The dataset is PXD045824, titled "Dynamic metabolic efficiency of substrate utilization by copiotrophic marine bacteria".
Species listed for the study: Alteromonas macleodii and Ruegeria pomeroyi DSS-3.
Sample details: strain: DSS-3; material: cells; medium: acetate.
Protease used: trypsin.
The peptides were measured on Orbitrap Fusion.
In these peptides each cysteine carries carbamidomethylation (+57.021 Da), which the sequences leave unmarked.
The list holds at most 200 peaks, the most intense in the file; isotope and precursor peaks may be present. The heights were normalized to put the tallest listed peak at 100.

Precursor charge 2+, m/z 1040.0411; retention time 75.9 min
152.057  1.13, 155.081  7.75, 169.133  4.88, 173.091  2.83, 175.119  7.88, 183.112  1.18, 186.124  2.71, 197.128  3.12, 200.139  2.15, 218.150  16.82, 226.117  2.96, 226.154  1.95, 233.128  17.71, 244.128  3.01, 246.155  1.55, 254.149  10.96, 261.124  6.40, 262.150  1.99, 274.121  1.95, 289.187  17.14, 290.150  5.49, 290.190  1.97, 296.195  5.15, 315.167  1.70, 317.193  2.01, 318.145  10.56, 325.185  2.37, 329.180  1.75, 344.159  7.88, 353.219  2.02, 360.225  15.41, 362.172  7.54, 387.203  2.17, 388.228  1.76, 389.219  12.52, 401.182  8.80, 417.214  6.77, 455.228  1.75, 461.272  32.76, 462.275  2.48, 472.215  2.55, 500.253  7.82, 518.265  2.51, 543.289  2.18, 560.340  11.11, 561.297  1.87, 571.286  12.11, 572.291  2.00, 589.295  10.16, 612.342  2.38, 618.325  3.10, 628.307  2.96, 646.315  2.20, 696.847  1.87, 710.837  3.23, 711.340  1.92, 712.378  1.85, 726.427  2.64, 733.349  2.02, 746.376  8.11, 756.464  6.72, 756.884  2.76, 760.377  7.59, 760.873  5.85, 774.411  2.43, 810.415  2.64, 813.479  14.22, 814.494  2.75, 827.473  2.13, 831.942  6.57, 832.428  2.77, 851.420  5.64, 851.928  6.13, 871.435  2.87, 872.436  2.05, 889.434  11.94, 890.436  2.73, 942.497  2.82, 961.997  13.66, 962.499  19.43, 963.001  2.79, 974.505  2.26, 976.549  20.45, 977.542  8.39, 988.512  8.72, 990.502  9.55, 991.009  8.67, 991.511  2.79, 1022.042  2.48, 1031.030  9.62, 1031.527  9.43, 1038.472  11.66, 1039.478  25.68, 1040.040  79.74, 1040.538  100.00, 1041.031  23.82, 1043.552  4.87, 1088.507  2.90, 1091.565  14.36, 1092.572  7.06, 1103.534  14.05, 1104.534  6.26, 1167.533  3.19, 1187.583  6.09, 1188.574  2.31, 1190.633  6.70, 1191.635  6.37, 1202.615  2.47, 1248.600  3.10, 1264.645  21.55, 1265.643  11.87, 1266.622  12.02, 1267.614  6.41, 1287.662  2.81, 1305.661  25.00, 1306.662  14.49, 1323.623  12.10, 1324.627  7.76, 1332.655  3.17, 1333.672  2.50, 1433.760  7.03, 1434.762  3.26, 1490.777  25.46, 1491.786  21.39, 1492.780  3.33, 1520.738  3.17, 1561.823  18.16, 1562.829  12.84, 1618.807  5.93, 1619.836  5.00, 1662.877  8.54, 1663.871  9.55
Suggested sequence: VGPYTAGKDVDYGPVVTAAAK
Confidence: 99%
Other candidates: -
Modified residues: none
Theoretical neutral mass: 2078.0684 Da
Error: -0.4 ppm
Intensity explained: 81%
Cleavages seen: 19 of 20
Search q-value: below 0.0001
Taxon: Ruegeria pomeroyi
Order taken from the database: A20-K21
Matched peaks: 155.081 = int GP; 169.133 = int PV-CO; 173.091 = int TA; 186.124 = int GK; 197.128 = int PV; 200.139 = y2-H2O; 218.150 = y2; 226.154 = a3; 233.128 = int PY-CO; 244.128 = int KD; 254.149 = b3; 261.124 = int PY; 289.187 = y3; 290.190 = y3 13C; 296.195 = int PVV; 315.167 = int TAAA; 318.145 = int GPY; 344.159 = int PYT-H2O; 353.219 = int GPVV; 360.225 = y4; 362.172 = int PYT; 389.219 = a4; 417.214 = b4; 461.272 = y5; 462.275 = y5 13C; 500.253 = b5-H2O; 518.265 = b5; 560.340 = y6; 571.286 = b6-H2O; 572.291 = b6-H2O 13C; 589.295 = b6; 618.325 = a7; 628.307 = b7-H2O; 646.315 = b7; 710.837 = b14++; 711.340 = b14++ 13C; 756.464 = y8; 760.377 = b15++; 760.873 = b15++ 13C; 774.411 = b8; 813.479 = y9; 831.942 = y17++; 851.420 = b17-H2O++; 851.928 = b17-H2O++ 13C; 871.435 = b9-H2O; 872.436 = b9-H2O 13C; 889.434 = b9; 890.436 = b9 13C; 961.997 = y19++; 962.499 = y19++ 13C; 963.001 = y19++ 13C2; 976.549 = y10; 988.512 = b10; 990.502 = y20++; 991.009 = y20++ 13C; 991.511 = y20++ 13C2; 1031.030 = p-H2O++; 1031.527 = p-H2O++ 13C; 1040.040 = p++; 1040.538 = p++ 13C; 1041.031 = p++ 13C2; 1091.565 = y11; 1092.572 = y11 13C; 1103.534 = b11; 1104.534 = b11 13C; 1190.633 = y12; 1191.635 = y12 13C; 1248.600 = b12-H2O; 1266.622 = b12; 1267.614 = b12 13C; 1287.662 = y13-H2O; 1305.661 = y13; 1306.662 = y13 13C; 1323.623 = b13; 1324.627 = b13 13C; 1433.760 = y14; 1434.762 = y14 13C; 1490.777 = y15; 1491.786 = y15 13C; 1492.780 = y15 13C2; 1561.823 = y16; 1562.829 = y16 13C; 1618.807 = b16; 1662.877 = y17; 1663.871 = y17 13C